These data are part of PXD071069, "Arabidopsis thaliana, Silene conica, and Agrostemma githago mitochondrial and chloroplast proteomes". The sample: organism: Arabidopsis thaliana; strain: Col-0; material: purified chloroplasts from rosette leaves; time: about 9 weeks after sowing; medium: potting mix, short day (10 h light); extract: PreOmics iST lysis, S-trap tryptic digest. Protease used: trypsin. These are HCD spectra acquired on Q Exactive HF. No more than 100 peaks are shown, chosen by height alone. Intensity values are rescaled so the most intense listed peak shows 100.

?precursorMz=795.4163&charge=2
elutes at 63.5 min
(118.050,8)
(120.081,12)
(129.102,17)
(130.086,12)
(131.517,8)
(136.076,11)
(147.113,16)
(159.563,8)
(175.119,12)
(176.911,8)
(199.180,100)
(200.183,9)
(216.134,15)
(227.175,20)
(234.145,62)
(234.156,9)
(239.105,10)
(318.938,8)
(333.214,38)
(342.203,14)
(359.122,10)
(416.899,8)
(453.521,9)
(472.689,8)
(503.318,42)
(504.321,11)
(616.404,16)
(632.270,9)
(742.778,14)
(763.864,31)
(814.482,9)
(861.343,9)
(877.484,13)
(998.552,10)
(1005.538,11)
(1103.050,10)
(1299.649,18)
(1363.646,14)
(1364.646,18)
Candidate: LIDDQQNM[+15.9949]IGLVSK
Reliability: 99%
Alternative assignments: none in contention
PTMs: oxidation on M8; Chemical formula: C67H116N18O24S; Mass error: +3.1 ppm; Share of listed intensity explained: 68%; Cleavages seen: 9 of 13; Stretches of unproven order: D4-Q5, N7-M8, G10-L11
Peak assignments:
129.102: y1-H2O
130.086: y1-NH3
147.113: y1
199.180: a2
200.183: a2 iso1
216.134: y2-H2O
227.175: b2
234.145: y2
333.214: y3
342.203: b3
359.122: internal DDQ
503.318: y5
504.321: y5 iso1
616.404: y6
877.484: y8
1005.538: y9
1299.649: y12-CH4SO
1363.646: y12
1364.646: y12 iso1